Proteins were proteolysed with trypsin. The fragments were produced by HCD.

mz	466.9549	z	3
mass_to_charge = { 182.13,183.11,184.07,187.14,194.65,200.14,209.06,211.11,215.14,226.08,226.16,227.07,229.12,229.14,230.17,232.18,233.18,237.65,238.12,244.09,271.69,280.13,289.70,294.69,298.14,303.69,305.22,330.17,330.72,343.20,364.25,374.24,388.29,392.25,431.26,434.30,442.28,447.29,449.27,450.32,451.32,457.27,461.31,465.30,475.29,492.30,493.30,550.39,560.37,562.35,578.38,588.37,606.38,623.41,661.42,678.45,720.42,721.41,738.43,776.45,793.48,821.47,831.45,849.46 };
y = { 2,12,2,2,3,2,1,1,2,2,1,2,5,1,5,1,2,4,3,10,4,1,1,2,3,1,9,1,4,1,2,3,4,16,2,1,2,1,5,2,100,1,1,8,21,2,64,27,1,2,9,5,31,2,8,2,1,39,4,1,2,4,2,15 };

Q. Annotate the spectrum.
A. y1 451.32 | b2 493.30 | b4 721.41 | b3 606.38 | y2 550.39 | b2-H2O 475.29 | b1 392.25 | b5 849.46 | internal DQ 244.09 | a3 578.38 | whole tag 305.22 | y3-NH3 661.42 | a2 465.30 | internal LD 229.12 | b3-H2O 588.37 | a5 821.47 | y3 678.45 | internal TL-CO 187.14 | a1 364.25 | b5-H2O 831.45 | y4 793.48 | internal TL 215.14 | internal TLD 330.17 | y1(2+) 226.16 | y1-NH3 434.30 | y4-NH3 776.45

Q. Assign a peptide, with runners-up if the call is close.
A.
#1 [TMTpro]-STLDQVK[TMTpro], probability 99%

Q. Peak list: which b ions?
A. b1, b2, b3, b4 and b5.

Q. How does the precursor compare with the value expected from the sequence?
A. Theory gives m/z 466.9531; the error is then +3.8 ppm.

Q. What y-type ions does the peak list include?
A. y1, y2, y3 and y4.

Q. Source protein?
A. Zinc finger matrin-type protein 2 (ZMAT2, Q96NC0), residues 117 to 123.